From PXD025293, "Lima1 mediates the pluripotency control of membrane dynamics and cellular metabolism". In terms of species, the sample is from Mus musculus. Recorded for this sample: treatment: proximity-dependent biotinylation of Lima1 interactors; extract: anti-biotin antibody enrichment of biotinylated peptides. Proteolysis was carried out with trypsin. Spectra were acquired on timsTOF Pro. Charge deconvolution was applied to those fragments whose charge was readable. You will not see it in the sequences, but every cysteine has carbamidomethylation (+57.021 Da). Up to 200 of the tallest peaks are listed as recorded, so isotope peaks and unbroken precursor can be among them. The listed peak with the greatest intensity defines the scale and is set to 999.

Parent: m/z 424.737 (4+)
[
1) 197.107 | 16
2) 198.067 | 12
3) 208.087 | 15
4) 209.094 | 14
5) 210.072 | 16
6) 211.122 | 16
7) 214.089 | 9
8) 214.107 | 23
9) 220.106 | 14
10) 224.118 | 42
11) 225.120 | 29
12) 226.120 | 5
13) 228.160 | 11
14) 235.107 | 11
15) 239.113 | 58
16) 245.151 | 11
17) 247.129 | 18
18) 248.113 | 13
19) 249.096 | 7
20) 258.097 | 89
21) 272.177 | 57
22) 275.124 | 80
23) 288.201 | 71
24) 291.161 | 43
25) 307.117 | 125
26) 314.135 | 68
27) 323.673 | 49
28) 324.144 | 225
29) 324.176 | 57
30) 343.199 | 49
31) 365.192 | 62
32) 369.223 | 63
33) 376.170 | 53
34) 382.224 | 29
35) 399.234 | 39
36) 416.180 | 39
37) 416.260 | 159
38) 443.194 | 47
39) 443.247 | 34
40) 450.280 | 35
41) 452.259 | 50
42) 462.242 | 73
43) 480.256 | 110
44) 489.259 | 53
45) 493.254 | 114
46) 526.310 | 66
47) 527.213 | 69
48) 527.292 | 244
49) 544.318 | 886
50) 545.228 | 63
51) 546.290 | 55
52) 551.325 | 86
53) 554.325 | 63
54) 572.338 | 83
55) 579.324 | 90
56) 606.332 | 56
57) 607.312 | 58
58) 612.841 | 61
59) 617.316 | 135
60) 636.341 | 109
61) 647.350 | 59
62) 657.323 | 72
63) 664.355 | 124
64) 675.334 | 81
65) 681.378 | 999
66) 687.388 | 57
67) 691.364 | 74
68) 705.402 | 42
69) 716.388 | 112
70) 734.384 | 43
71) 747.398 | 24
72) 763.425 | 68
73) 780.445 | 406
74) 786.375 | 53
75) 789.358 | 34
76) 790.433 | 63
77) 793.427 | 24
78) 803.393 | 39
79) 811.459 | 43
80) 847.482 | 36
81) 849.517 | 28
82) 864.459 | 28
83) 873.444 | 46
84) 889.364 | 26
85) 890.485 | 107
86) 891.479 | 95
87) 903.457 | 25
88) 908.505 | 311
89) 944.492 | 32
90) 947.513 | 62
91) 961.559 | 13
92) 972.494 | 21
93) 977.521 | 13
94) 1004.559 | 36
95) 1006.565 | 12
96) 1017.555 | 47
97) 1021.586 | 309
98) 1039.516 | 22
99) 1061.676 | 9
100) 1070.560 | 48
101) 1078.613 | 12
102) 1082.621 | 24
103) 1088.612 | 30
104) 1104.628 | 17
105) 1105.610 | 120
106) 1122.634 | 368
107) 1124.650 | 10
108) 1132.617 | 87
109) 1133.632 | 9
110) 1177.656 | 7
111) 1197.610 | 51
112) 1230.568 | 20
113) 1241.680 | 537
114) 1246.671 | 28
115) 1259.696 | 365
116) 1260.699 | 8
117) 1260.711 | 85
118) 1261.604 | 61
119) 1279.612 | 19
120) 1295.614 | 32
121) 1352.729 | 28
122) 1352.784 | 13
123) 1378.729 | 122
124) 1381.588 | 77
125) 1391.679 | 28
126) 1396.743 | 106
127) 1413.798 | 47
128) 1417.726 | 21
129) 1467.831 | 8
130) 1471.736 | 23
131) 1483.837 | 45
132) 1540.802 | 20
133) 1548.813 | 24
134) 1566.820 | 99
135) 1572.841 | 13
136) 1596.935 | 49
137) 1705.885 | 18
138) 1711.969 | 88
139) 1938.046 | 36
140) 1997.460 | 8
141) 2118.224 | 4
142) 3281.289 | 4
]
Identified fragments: y2 at 288.201; y3 at 416.260; y4 at 544.318; y5 at 681.378; y6 at 780.445; y7 at 908.505; y8 at 1021.586; y9 at 1122.634; y10 at 1259.696; y11 at 1396.743; b5 at 675.334; y3-NH3 at 399.234; y4-H2O at 526.310; y4-NH3 at 527.292; y5-NH3 at 664.355; y6-NH3 at 763.425; y8-NH3 at 1004.559; y9-H2O at 1104.628; y9-NH3 at 1105.610; y10-H2O at 1241.680; y11-H2O at 1378.729; b5-H2O at 657.323; a2 at 272.177; internal HT at 239.113; internal HH-CO at 247.129; internal HH at 275.124; internal WH at 324.144; internal TLQ at 343.199; internal QVH at 365.192; internal HHT at 376.170; internal HTLQ at 480.256; y10 iso1 at 1260.699
Putative IDs: {"LWHHTLQVHQQLR": 0.99}
PTMs: none
Theoretical neutral mass: 1694.9117 Da
Intensity explained: 57%
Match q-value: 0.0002
Protein match: tRNA-dihydrouridine(16/17) synthase [NAD(P)(+)]-like (Dus1l, Q8C2P3)
Position in protein: 277-289
Precursor neutral mass: 1694.919 Da
Residues the ladder does not order: L1-W2, L12-R13